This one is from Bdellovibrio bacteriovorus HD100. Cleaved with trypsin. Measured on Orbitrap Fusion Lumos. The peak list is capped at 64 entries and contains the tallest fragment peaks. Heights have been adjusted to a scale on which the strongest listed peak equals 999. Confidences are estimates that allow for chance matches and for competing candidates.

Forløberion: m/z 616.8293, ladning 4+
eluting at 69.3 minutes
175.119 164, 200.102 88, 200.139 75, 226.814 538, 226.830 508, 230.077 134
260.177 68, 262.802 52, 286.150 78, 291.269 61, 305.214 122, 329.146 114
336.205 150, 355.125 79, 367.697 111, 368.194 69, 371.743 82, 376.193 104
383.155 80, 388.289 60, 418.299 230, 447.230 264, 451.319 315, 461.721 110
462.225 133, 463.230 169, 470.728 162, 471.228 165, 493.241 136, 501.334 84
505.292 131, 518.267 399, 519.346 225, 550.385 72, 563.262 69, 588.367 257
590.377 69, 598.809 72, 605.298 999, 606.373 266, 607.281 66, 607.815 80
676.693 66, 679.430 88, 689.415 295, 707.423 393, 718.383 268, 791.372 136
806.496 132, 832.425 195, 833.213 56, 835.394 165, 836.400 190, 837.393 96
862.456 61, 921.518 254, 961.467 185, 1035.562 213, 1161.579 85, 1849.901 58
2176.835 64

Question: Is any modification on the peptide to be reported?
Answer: Reportable modification: yes; a TMTpro tag on the N-terminus.

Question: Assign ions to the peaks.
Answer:
175.119,y_1
200.102,int(AQ)
230.077,int(DN)
305.214,cleaved tag
329.146,int(VDN)
376.193,y_3
418.299,b_1
447.230,y_4
501.334,b_2-H2O
518.267,y_5
519.346,b_2
588.367,b_3-H2O
605.298,y_6
606.373,b_3
679.430,a_4
689.415,b_4-H2O
707.423,b_4
718.383,y_7
806.496,b_5
832.425,y_8
921.518,b_6
961.467,y_9
1035.562,b_7

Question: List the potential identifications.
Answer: (tmtpro)-LTSTVDNLGVAQENLSAANSR 0.99

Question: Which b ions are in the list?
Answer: b1, b2, b3, b4, b5, b6 and b7.

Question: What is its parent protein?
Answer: Flagellin (fliC5, Q6H8R3), residues 215 to 235 (shared; other genes: 1).